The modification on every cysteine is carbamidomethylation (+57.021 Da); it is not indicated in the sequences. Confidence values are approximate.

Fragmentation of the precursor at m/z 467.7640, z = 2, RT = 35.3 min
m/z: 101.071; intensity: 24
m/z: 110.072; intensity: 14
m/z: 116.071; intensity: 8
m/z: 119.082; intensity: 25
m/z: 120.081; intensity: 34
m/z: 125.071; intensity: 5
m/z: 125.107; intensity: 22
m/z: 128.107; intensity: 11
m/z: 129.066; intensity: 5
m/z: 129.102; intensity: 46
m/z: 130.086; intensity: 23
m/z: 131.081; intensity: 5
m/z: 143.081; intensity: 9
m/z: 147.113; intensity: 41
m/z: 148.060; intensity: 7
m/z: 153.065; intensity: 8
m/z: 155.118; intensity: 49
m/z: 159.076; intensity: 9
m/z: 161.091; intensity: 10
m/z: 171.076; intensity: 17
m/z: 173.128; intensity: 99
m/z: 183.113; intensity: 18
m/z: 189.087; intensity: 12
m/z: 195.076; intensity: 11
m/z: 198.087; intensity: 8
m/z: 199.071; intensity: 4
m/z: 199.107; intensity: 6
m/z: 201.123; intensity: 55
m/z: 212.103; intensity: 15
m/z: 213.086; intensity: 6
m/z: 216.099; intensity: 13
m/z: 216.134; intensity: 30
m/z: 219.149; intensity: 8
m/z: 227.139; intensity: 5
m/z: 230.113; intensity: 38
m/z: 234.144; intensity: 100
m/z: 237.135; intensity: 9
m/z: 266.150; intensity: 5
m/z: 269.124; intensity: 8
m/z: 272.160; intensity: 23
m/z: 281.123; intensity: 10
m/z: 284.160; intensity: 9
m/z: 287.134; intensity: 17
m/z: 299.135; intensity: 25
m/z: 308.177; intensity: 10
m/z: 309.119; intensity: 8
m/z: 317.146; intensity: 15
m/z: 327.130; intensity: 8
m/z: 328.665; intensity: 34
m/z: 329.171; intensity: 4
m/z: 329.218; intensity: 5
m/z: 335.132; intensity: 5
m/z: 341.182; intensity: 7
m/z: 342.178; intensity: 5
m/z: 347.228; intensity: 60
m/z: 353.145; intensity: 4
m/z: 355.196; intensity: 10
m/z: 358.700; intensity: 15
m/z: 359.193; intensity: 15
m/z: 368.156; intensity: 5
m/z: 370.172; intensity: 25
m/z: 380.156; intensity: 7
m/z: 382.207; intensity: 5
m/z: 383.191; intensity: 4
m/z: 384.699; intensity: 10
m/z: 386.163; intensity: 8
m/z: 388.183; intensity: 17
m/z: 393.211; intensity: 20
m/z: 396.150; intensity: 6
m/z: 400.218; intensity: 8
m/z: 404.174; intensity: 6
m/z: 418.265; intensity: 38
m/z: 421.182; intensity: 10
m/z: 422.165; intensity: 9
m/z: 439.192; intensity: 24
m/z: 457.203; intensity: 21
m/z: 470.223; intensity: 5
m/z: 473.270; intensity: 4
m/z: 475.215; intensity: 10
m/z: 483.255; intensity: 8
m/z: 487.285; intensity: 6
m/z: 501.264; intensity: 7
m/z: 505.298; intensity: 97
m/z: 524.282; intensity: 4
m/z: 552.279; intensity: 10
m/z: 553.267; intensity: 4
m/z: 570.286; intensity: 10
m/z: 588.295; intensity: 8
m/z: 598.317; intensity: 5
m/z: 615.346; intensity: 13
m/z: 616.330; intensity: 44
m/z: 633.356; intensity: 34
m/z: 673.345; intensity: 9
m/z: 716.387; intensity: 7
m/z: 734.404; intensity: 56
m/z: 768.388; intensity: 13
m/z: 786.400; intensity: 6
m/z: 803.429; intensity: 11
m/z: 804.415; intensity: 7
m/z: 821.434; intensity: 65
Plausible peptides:
- TGGASLTLSK - 0.98
Mods: none
Elemental formula: C39H71N11O15
Mass error: +0.4 ppm
Matched intensity: 22%
Cleavages seen: 6 of 9
Observed mass: 933.513 Da
Order not fixed by the main ion series: T1-G2, S5-T7
Identified fragments:
  129.102 y1-H2O+
  130.086 y1-NH3+
  131.081 a2+
  147.113 y1+
  159.076 b2+
  198.087 b3-H2O+
  216.099 b3+
  216.134 y2-H2O+
  234.144 y2+
  269.124 b4-H2O+
  287.134 b4+
  329.218 y3-H2O+
  347.228 y3+
  570.286 b7-H2O+
  588.295 b7+

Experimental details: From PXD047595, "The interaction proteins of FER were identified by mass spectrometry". Sample source (organism): Arabidopsis thaliana. Immunoprecipitation-mass spectrometry was used to identify proteins interacting with the receptor-like kinase FERONIA in Arabidopsis, using FER-GFP transgenic plants. A control pull-down was compared with FER-GFP pull-downs at 0 h and 6 h. Sample conditions: genotype: FER-GFP transgenic; treatment: FER-GFP pull-down. Enzyme used for proteolysis: trypsin. Instrument used: Q Exactive Plus. Fragmentation used: HCD.